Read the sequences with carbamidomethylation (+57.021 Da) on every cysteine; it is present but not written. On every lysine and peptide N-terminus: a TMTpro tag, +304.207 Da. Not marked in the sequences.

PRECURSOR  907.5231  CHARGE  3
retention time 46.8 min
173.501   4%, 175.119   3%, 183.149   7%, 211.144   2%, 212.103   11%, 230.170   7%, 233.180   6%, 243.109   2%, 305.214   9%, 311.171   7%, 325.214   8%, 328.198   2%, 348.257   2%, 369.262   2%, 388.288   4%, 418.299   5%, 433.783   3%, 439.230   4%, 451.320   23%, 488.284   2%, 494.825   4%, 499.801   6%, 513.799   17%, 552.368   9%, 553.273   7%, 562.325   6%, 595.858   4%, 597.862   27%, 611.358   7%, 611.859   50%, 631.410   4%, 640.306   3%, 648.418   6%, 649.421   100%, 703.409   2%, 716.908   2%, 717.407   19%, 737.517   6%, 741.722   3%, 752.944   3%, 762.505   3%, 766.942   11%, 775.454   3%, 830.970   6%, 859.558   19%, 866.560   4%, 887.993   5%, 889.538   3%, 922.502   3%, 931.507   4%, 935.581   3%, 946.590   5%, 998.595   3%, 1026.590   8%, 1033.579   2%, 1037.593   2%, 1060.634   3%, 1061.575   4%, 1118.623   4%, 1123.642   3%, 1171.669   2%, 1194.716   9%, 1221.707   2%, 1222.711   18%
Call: KECPVPNVQNSPIPTK, probability 99%
Mods: only the fixed ones
Monoisotopic mass: 2719.5513 Da
Share of listed intensity explained: 77%
Cleavages seen: 14 of 15
Stretches of unproven order: P6-N7
Peak assignments:
internal-PI-28: 183.149
internal-PI: 211.144
internal-PN: 212.103
internal-QN: 243.109
tag ion: 305.214
internal-VPN: 311.171
y3^2: 325.214
b1^2: 369.262
b2^2: 433.783
internal-PNVQ: 439.230
y1: 451.320
b3^2: 513.799
y2: 552.368
internal-PNVQN: 553.273
b4^2: 562.325
b5^2: 611.859
y3-18: 631.410
internal-PNVQNS: 640.306
y3: 649.421
b7^2: 717.407
b1: 737.517
y4: 762.505
b8^2: 766.942
b9^2: 830.970
y5: 859.558
b2: 866.560
b10^2: 887.993
b11-18^2: 922.502
b11^2: 931.507
y6: 946.590
a3: 998.595
b3: 1026.590
y7: 1060.634
b4: 1123.642
y8-17: 1171.669
a5: 1194.716
b5: 1222.711

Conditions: Sampled organism(s): Rattus norvegicus. The sample: material: whole brain. Digestion: trypsin. Measured on Orbitrap Fusion (HCD).